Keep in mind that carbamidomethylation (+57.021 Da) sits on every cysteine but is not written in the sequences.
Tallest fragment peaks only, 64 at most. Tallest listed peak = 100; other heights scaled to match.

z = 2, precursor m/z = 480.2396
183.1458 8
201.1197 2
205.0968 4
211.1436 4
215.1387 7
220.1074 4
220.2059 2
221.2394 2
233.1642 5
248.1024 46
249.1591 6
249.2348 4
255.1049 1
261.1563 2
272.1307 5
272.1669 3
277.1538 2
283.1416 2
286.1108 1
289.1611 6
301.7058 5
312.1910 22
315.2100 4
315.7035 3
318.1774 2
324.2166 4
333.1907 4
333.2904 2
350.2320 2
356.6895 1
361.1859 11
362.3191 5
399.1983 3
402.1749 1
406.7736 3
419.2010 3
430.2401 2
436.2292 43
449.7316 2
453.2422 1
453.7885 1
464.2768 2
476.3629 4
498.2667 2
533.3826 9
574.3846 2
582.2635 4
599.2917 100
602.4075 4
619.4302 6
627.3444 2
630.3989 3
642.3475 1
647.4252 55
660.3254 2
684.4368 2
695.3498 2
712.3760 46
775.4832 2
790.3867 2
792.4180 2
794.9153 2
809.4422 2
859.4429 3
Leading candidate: (+43.01)-GFLYFNR (confident, 99%)
Mods: carbamylation on the N-terminus | Molecular formula: C46H62N12O11 | Calculated monoisotopic mass: 958.4661 Da | Bonds covered: 5 of 6 | Protein match: Cleavage and polyadenylation specificity factor subunit 1 (CPSF1, Q10570) | Position in protein: 986-992 | Species: Homo sapiens
What each peak is:
220.1074: a2
248.1024: b2
249.1591: int. LY-CO
277.1538: int. LY
289.1611: y2
333.1907: a3
356.6895: y5^2
361.1859: b3
419.2010: y3-NH3
436.2292: y3
582.2635: y4-NH3
599.2917: y4
695.3498: y5-NH3
712.3760: y5
859.4429: y6

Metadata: Sample: Homo sapiens. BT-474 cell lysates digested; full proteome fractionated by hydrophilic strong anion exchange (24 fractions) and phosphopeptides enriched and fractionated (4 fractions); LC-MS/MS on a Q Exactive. The digest was prepared with trypsin. The peptide ions were fragmented by HCD.